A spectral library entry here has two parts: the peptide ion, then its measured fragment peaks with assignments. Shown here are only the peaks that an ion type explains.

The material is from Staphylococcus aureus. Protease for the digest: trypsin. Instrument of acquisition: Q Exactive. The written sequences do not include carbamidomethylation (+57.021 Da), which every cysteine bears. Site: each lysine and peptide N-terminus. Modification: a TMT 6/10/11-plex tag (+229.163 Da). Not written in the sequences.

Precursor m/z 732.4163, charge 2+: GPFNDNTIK
217.13|4.1 (internal PF-CO)
230.17|100.0 (cleaved tag)
245.13|2.4 (internal PF)
259.20|10.2 (a1)
287.19|31.5 (b1)
344.21|2.2 (y4-NH3++)
359.17|3.1 (internal PFN)
376.28|63.3 (y1)
384.24|2.7 (b2)
474.20|3.2 (internal PFND)
489.36|22.2 (y2)
503.32|13.0 (a3)
531.31|10.9 (b3)
589.32|4.2 (y8++)
590.41|14.6 (y3)
617.36|4.4 (a4)
645.35|15.5 (b4)
686.44|2.4 (y4-H2O)
687.42|6.8 (y4-NH3)
704.45|42.2 (y4)
723.41|13.1 (parent-H2O++)
760.38|56.8 (b5)
819.48|13.6 (y5)
846.43|2.7 (a6)
874.42|17.2 (b6)
916.49|3.0 (y6-NH3)
933.52|14.3 (y6)
947.48|11.5 (a7)
957.46|3.7 (b7-H2O)
975.47|23.7 (b7)
1060.56|8.3 (a8)
1070.55|3.2 (b8-H2O)
1080.59|4.8 (y7)
1088.56|16.5 (b8)
1177.64|17.9 (y8)
Reliability: very high, 99%

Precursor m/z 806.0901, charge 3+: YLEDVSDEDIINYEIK
102.06|8.9 (imm. E)
136.08|12.5 (imm. Y)
175.07|3.6 (internal SD-CO)
203.07|14.0 (internal SD)
217.08|4.5 (internal ED-CO)
227.07|5.7 (internal ED-H2O)
228.13|9.6 (internal IN)
230.17|32.1 (cleaved tag)
245.08|21.8 (internal ED)
250.12|9.8 (internal NY-CO)
265.12|3.1 (internal YE-CO)
278.11|8.7 (internal NY)
293.11|4.6 (internal YE)
314.10|2.7 (internal SDE-H2O)
332.11|8.3 (internal SDE)
342.09|4.5 (internal DED-H2O)
360.10|12.7 (internal DED)
365.24|3.6 (a1)
376.28|86.3 (y1)
391.20|3.0 (internal INY)
393.23|13.8 (b1)
407.16|6.5 (internal NYE)
447.14|19.3 (internal SDED)
489.36|70.1 (y2)
506.32|14.7 (b2)
600.39|10.1 (y3-H2O)
618.40|52.6 (y3)
635.36|21.9 (b3)
750.39|100.0 (b4)
781.46|36.3 (y4)
821.46|5.3 (a5)
849.45|61.2 (b5)
878.48|12.3 (y5-NH3)
895.51|42.8 (y5)
918.48|7.1 (b6-H2O)
936.49|27.2 (b6)
991.57|6.6 (y6-NH3)
1008.59|15.5 (y6)
1033.50|4.5 (b7-H2O)
1051.51|27.1 (b7)
1180.56|8.3 (b8)
1277.57|7.6 (b9-H2O)
1295.58|89.1 (b9)
1408.67|10.5 (b10)
Reliability: very high, 99%

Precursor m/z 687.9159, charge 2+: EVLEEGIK
102.06|1.5 (imm. E)
185.16|1.5 (internal VL-CO)
213.16|1.6 (internal VL)
230.17|94.9 (cleaved tag)
243.13|2.2 (internal LE)
316.11|1.3 (internal EEG)
331.22|28.9 (a1)
359.21|100.0 (b1)
376.28|75.8 (y1)
429.20|2.1 (internal LEEG)
430.29|25.9 (a2)
458.28|72.4 (b2)
489.36|14.5 (y2)
543.37|8.1 (a3)
546.38|64.7 (y3)
571.36|47.5 (b3)
657.41|6.9 (y4-H2O)
672.41|10.7 (a4)
675.42|47.1 (y4)
700.41|56.6 (b4)
786.45|8.6 (y5-H2O)
801.45|10.8 (a5)
804.47|45.1 (y5)
829.45|48.9 (b5)
868.46|1.3 (b6-H2O)
886.47|51.1 (b6)
899.54|1.4 (y6-H2O)
917.55|52.7 (y6)
971.56|13.0 (a7)
998.61|1.6 (y7-H2O)
999.56|30.7 (b7)
1016.62|43.2 (y7)
Reliability: very high, 99%

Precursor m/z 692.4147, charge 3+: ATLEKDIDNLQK
101.07|4.8 (imm. Q)
230.17|100.0 (cleaved tag)
273.21|12.3 (a1)
301.21|21.6 (b1)
374.26|3.5 (a2)
376.28|46.5 (y1)
402.25|15.6 (b2)
504.33|30.2 (y2)
515.34|9.6 (b3)
617.42|14.3 (y3)
644.38|17.5 (b4)
686.41|10.3 (parent-H2O+++)
731.46|57.5 (y4)
846.49|17.4 (y5)
1001.64|8.6 (b5)
1074.60|8.9 (y7)
1116.67|79.6 (b6)
1229.75|9.2 (b7)
1344.78|72.1 (b8)
1431.85|10.2 (y8)
1458.82|30.0 (b9)
1543.91|9.0 (a10)
1560.90|6.0 (y9)
1571.90|11.8 (b10)
1673.98|7.0 (y10)
1699.96|11.6 (b11)
1775.03|11.7 (y11)
Reliability: very high, 99%